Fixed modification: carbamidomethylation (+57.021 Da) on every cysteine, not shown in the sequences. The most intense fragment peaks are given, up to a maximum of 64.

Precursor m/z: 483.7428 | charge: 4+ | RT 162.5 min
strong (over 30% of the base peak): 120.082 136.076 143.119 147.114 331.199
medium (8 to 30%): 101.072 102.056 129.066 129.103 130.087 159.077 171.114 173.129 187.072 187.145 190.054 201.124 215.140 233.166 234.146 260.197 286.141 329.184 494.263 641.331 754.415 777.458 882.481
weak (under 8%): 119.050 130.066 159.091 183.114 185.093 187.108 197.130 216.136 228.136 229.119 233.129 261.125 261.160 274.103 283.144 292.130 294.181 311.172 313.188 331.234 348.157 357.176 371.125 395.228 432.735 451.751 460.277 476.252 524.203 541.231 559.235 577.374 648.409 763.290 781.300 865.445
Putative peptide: GIDASDYQTVQIFYPSK - 99%
Mass error: +5.6 ppm
Intensity explained: 81%
Protein match: Prolyl endopeptidase (PREP, P48147)
Taxon: Homo sapiens
Order not fixed by the main ion series: G1-I2, S5-D6, Y7-V10
What each peak is:
147.114,y1
234.146,y2
331.199,y3
494.263,y4
641.331,y5
754.415,y6
882.481,y7
171.114,b2
286.141,b3
357.176,b4
559.235,b6
129.103,y1-18
130.087,y1-17
216.136,y2-18
313.188,y3-18
476.252,y4-18
865.445,y7-17
432.735,y7-18^2
541.231,b6-18
143.119,a2
329.184,a4
159.077,int(AS)
173.129,int(TV-28)
183.114,int(TV-18)
185.093,int(PS)
187.072,int(DA)
201.124,int(TV)
228.136,int(VQ)
229.119,int(ID)
233.129,int(YP-28)
233.166,int(IF-28)
261.125,int(YP)
261.160,int(IF)
274.103,int(DAS)
292.130,int(YQ)
348.157,int(YPS)
101.072,imm Q
120.082,imm F
136.076,imm Y

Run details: The origin of the sample is Homo sapiens. Sample details: material: colorectal tissue, microdissected cells (FFPE); clinical group: adenoma. Digestion enzyme: trypsin. Fragmentation was carried out by HCD.